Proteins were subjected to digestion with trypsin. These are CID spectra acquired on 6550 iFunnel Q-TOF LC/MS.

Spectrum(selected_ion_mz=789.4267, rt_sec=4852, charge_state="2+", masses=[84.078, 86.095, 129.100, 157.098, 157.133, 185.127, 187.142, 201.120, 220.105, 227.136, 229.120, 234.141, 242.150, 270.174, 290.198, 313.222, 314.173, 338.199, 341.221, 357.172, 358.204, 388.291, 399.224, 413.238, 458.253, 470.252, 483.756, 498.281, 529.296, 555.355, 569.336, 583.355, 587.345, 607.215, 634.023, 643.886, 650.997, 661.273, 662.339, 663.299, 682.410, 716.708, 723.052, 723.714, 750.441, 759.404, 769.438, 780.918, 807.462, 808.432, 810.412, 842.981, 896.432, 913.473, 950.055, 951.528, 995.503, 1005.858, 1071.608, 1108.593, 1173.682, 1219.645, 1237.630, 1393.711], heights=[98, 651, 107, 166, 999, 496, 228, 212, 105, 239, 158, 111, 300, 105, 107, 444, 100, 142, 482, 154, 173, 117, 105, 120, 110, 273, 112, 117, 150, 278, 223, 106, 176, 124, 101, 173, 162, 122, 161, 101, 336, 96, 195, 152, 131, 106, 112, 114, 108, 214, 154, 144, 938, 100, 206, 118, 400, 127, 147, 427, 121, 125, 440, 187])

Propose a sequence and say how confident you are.
AIGVELVSFDEALSK - confident

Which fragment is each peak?
157.133 a2; 896.432 y8; 86.095 imm(L/I); 185.127 b2; 341.221 b4; 313.222 a4; 1237.630 y11; 1108.593 y10; 995.503 y9; 682.410 b7; 242.150 b3; 470.252 b5; 1393.711 y13; 157.098 int. GV; 662.339 y6; 229.120 int. VE; 529.296 y5-H2O; 1219.645 y11-H2O; 780.918 precursor-NH3 2+; 769.438 b8; 234.141 y2; 583.355 b6; 399.224 int. IGVE; 314.173 int. EAL

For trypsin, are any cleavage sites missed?
None present.

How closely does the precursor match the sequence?
Theoretical m/z 789.4247; mass error +2.5 ppm.

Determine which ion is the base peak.
m/z 157.133 is identified as a2, representing the first 2 residues (AI), charge 1+, minus CO.